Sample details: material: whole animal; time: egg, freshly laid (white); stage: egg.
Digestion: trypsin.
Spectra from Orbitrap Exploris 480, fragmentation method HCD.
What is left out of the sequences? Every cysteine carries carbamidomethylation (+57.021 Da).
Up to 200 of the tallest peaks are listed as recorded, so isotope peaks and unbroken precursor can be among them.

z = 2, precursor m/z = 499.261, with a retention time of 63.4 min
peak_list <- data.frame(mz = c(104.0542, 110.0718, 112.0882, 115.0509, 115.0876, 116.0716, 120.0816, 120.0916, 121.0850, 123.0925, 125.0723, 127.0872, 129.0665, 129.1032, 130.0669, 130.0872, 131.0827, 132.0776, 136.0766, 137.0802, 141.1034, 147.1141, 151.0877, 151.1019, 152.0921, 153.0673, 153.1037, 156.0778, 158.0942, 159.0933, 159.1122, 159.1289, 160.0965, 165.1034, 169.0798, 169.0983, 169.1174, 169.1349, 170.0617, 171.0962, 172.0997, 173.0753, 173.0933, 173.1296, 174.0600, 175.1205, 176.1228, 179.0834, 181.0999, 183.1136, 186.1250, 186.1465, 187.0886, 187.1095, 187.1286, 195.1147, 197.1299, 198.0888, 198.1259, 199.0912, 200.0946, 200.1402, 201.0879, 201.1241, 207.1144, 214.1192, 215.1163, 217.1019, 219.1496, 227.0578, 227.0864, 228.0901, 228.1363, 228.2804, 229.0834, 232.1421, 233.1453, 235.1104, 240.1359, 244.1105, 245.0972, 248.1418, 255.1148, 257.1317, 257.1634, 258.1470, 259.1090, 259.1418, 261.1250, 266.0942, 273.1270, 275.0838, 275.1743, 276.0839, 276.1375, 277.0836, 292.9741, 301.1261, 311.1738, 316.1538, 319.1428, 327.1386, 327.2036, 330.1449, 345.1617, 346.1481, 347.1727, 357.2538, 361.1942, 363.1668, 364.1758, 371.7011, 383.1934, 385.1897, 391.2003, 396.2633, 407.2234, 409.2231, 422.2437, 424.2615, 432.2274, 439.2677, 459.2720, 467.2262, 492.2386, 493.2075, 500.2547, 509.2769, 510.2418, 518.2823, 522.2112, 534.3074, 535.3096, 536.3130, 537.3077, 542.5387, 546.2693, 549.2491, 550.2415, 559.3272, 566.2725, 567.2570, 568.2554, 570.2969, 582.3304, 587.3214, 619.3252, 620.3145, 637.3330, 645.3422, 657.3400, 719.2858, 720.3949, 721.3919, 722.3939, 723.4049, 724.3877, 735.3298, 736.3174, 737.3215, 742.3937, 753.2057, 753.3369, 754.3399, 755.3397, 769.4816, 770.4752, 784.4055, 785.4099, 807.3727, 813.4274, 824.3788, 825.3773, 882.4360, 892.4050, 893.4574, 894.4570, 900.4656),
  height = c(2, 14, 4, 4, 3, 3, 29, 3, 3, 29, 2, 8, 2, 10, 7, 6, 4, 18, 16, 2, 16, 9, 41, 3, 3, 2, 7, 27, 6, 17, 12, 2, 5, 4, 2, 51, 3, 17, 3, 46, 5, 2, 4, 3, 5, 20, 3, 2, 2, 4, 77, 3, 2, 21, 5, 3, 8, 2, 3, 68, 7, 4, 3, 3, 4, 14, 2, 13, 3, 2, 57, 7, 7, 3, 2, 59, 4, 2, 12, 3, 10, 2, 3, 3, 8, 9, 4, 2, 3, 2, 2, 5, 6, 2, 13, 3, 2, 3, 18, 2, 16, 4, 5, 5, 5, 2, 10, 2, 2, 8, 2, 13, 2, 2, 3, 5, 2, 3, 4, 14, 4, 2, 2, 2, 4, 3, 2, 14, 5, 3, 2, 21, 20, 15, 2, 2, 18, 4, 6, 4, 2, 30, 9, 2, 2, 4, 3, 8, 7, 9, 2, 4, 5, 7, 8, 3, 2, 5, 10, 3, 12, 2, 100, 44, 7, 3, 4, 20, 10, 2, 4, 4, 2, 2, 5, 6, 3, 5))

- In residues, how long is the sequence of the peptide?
  8 amino acid residues.

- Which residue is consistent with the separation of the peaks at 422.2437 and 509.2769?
  Observed 87.0332, residue mass 87.0320, matched to serine (S).

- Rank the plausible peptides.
  NVFQSFQK (confidence 99%)

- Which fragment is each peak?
  147.1141 is y1 +K, 275.1743 is y2 +Q, 422.2437 is y3 +F, 509.2769 is y4 +S, 637.3330 is y5 +Q, 784.4055 is y6 +F, 214.1192 is b2 +NV, 361.1942 is b3 +F, 129.1032 is y1-H2O, 130.0872 is y1-NH3, 257.1634 is y2-H2O, 258.1470 is y2-NH3, 619.3252 is y5-H2O, 620.3145 is y5-NH3, 186.1250 is a2, 120.0816 is immonium F, 121.0850 is immonium F isotope, 785.4099 is y6 isotope

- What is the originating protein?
  Ornithine aminotransferase (101738901, A0A8R2ASW3), residues 400 to 407.